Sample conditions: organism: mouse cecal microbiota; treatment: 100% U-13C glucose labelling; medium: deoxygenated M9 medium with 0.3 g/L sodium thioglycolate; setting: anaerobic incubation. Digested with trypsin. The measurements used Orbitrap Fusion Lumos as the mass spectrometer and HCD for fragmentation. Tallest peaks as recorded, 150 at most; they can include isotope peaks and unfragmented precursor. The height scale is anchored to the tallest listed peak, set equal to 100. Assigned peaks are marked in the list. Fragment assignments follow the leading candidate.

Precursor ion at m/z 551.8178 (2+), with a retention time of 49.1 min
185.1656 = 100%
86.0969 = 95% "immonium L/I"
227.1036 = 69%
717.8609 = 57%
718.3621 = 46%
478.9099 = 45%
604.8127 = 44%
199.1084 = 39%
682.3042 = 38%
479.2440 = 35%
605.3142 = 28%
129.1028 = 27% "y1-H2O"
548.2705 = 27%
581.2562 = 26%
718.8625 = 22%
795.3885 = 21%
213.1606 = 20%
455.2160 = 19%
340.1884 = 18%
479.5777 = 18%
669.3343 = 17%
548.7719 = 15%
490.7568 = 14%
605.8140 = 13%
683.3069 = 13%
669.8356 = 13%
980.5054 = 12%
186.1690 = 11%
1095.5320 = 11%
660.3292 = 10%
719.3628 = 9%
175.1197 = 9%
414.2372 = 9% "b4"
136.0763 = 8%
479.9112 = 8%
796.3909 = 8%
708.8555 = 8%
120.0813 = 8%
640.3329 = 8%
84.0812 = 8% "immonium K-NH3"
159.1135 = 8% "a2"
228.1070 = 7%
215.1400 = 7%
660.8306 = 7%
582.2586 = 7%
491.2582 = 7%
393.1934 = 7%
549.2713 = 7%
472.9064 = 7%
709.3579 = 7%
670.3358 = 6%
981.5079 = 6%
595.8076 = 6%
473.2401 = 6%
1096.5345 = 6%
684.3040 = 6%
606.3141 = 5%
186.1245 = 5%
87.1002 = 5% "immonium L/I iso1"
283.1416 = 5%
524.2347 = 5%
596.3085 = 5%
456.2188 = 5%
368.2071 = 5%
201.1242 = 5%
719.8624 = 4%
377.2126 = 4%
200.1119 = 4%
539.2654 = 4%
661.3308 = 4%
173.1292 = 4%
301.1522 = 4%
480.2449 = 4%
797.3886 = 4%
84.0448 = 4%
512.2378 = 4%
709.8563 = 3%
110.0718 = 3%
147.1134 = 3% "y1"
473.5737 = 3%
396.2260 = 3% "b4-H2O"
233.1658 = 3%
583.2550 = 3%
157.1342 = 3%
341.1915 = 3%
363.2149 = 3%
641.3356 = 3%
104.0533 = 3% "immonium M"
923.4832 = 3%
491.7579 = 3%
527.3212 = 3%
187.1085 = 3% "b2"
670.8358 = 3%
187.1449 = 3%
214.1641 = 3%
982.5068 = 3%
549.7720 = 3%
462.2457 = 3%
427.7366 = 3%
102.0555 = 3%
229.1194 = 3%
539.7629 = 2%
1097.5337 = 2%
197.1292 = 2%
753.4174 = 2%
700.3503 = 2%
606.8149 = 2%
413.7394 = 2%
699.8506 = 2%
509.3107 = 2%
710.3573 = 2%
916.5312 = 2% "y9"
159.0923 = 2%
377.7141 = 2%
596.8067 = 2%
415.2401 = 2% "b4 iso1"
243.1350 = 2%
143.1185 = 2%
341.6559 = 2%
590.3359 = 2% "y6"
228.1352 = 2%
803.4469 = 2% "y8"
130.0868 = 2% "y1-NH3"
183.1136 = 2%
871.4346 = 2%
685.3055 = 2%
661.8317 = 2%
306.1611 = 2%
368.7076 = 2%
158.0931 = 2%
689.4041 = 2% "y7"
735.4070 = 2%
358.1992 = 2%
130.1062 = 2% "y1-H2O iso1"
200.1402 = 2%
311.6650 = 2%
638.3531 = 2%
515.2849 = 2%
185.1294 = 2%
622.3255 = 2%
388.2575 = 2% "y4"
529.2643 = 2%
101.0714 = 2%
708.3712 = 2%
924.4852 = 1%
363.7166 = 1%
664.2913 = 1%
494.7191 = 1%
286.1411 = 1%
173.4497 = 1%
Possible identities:
#1 SVLNVMAAGIK (confidence 0.90)
Modified residues: none
Precursor mass error: -0.5 ppm
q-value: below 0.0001
Precursor neutral mass: 1101.621 Da
Order taken from the database: S1-V2, M6-A7, A8-I10